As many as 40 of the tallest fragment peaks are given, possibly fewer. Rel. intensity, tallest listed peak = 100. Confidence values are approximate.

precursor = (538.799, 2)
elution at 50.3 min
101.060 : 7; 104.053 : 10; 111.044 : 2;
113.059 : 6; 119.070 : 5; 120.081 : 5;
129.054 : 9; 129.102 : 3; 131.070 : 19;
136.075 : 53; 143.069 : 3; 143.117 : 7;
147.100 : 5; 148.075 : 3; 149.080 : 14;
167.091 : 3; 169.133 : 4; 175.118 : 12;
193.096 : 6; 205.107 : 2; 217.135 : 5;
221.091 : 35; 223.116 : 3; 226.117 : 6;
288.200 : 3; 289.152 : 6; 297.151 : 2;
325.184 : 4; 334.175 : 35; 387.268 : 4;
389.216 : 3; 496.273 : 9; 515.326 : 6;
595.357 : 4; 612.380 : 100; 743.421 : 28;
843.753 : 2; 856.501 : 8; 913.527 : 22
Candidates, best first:
1. YGLMPQVLR: secure
Modifications: none
Formula: C49H81N13O12S
Bonds covered: 8 of 8
Source protein: Stabilin-2 (STAB2, Q8WWQ8)
Species: Homo sapiens
Precursor neutral mass: 1075.583 Da
Matched peaks:
104.05	immonium M
136.08	immonium Y
175.12	y1
193.10	a2
221.09	b2
226.12	internal-PQ
288.20	y2
325.18	internal-PQV
334.18	b3
387.27	y3
515.33	y4
595.36	y5-NH3
612.38	y5
743.42	y6
856.50	y7
913.53	y8

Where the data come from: The biological source of the sample is Homo sapiens. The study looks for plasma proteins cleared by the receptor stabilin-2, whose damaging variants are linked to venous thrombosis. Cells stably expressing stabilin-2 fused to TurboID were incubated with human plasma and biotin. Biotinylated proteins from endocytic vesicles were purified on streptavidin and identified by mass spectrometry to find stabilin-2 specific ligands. The sample: material: cultured cells incubated with human plasma; treatment: human plasma and biotin (TurboID proximity labeling); extract: streptavidin pull-down of biotinylated proteins. Proteins were cut into peptides with trypsin. The measurements used Q Exactive as the mass spectrometer and HCD for fragmentation.